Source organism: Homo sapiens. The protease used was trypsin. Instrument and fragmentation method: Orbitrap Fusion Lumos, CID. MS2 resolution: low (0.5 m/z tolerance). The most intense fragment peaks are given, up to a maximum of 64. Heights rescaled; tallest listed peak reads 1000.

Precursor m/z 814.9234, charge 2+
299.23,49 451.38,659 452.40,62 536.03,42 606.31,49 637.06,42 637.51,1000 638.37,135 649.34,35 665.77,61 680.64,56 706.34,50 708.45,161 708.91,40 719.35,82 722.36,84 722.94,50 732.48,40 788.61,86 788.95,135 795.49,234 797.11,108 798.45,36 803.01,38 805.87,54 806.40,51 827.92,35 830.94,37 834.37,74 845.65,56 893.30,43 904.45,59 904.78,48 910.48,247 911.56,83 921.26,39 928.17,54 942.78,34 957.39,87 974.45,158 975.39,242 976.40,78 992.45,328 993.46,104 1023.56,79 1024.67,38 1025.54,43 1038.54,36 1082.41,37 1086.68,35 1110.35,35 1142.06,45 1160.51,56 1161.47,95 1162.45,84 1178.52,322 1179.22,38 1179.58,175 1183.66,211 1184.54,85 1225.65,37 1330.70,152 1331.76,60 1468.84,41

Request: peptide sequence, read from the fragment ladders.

Precursor m/z 814.9234 at 2+ works out to 1627.832 Da neutral mass.

y ladder from the C-terminus, baseline water + proton = 19.018:
y1 451.38: +432.36 = K(+304.21)
y2 637.51: +186.13 = W
y3 708.45: +70.94 = A
y4 795.49: +87.04 = S
y5 910.48: +114.99 = D
y6 1023.56: +113.08 = L/I
y7 1183.66: +160.10 = C(+57.02)
y8 1330.70: +147.04 = F
Last y ion to whole peptide (MH+): 298.14 = unidentified residues

b series, N-terminal residue first, counted from a proton (1.007):
b? 299.23: +298.22 = unidentified residues
b? 606.31: +307.08 = a gap, perhaps C(+57.02) + F, or C(+57.02) + M(+15.99)
b? 719.35: +113.04 = L/I
b? 834.37: +115.02 = D
b? 992.45: +158.08 = a gap, perhaps A + S, or G + T
b? 1178.52: +186.07 = W
Whole peptide (MH+, less water) minus the last b ion: 432.31 = K(+304.21)

These singly charged ions give only part of the sequence: [gap 298.22]FC[Carbamidomethyl]LDSAWK[TMTpro]. Read L as L or I.

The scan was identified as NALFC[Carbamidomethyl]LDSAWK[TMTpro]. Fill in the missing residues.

NAL accounts for the 298.22 gap (calc. 298.164).
Its calculated mass is 1627.835 Da, and the precursor gives 1627.832.

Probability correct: 99%
Peaks accounted for: {"299.23": "b3+", "451.38": "y1+", "452.40": "y1+ 13C", "606.31": "b5+", "637.51": "y2+", "638.37": "y2+ 13C", "665.77": "y8++", "708.45": "y3+", "719.35": "b6+", "722.36": "y9++", "795.49": "y4+", "834.37": "b7+", "904.45": "b8-NH3+", "910.48": "y5+", "911.56": "y5+ 13C", "974.45": "b9-H2O+", "975.39": "b9-NH3+", "976.40": "b9-NH3+ 13C", "992.45": "b9+", "993.46": "b9+ 13C", "1023.56": "y6+", "1024.67": "y6+ 13C", "1160.51": "b10-H2O+", "1161.47": "b10-NH3+", "1162.45": "b10-NH3+ 13C", "1178.52": "b10+", "1183.66": "y7+", "1184.54": "y7+ 13C", "1330.70": "y8+", "1331.76": "y8+ 13C"}